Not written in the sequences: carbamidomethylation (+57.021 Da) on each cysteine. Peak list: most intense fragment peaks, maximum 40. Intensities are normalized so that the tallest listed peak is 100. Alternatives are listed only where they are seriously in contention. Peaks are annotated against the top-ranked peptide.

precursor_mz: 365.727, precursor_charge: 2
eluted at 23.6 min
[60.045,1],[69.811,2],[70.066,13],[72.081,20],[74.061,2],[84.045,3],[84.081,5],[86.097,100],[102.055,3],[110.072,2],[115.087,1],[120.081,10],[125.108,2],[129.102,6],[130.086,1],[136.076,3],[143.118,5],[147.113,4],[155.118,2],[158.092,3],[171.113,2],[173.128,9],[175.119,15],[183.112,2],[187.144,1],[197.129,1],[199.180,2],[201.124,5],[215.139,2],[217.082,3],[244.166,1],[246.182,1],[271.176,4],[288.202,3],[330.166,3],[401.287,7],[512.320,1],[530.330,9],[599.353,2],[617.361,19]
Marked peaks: 147.113 is y1 +K; 530.330 is y5; 617.361 is y6 +S; 201.124 is b2 +LS; 129.102 is y1-H2O; 130.086 is y1-NH3; 599.353 is y6-H2O; 183.112 is b2-H2O; 173.128 is a2; 244.166 is a3; 60.045 is S immonium; 84.045 is Q-NH3 immonium; 84.081 is K-NH3 immonium; 86.097 is L/I immonium
Shortlist:
* LSALQAK | 35%
* LSNLVGK | 30%
The evidence is split between these peptides.
Observed mass: 729.439 Da

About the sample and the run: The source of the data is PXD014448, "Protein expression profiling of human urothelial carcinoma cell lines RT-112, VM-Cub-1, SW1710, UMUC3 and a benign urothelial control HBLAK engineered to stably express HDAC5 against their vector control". The specimen is from Homo sapiens. Sample conditions: strain: RT-112; material: cultured cells; genotype: empty vector control; health: urothelial carcinoma; medium: DMEM GlutaMAX with 10% fetal calf serum. The enzyme used for digestion was trypsin. Tandem mass spectra were obtained on Q Exactive by means of HCD fragmentation.